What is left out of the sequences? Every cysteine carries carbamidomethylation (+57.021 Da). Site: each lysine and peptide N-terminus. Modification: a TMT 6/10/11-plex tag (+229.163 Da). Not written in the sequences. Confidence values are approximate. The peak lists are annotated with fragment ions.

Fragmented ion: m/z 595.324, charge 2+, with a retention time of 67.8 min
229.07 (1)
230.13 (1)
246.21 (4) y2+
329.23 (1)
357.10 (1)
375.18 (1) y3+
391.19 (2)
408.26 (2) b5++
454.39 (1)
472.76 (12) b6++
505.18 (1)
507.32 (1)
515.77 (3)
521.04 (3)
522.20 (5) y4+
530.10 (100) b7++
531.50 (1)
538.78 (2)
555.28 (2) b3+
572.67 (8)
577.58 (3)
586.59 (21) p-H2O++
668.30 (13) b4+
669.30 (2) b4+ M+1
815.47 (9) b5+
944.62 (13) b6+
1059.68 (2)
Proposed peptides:
1. HSTIFENL	0.99
Elemental formula: C51[13C]4H85N12[15N]O16
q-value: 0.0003
Source protein: Serotransferrin (TF, P02787)
Protein positions: 226-233
Species: Homo sapiens
Residues the ladder does not order: H1-T3

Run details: Species: Homo sapiens. Cleaved with trypsin. Data were collected with CID fragmentation on Orbitrap Fusion Lumos. Expect fragment mass errors of up to 0.5 m/z.